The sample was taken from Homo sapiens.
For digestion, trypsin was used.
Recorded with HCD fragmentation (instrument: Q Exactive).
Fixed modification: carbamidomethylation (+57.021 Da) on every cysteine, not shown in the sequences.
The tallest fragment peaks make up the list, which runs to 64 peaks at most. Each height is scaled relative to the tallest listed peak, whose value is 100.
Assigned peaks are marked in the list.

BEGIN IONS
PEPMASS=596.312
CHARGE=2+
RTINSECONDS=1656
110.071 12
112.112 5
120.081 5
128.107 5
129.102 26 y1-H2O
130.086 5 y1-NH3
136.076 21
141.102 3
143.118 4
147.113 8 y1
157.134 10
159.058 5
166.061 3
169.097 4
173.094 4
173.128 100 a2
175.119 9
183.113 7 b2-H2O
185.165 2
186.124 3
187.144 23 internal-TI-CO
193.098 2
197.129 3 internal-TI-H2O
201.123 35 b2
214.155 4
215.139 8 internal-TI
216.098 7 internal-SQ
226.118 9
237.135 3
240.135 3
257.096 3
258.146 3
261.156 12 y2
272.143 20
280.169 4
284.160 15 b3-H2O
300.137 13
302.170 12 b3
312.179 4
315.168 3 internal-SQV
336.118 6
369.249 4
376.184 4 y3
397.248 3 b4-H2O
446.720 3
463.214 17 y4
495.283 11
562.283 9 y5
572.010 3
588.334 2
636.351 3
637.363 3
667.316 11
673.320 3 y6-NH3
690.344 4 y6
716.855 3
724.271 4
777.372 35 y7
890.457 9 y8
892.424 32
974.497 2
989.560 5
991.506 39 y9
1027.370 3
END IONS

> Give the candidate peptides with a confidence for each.
TVTISQVSDNK [confident]

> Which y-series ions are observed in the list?
y1, y2, y3, y4, y5, y6, y7, y8 and y9.

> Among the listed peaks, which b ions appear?
b2 and b3.

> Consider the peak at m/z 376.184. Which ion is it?
The annotation at m/z 376.184 is y3, which stands for the last 3 residues (DNK), charge 1+.

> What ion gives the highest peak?
The ion a2 gives the peak at m/z 173.128; it corresponds to the first 2 residues (TV), charge 1+, minus CO.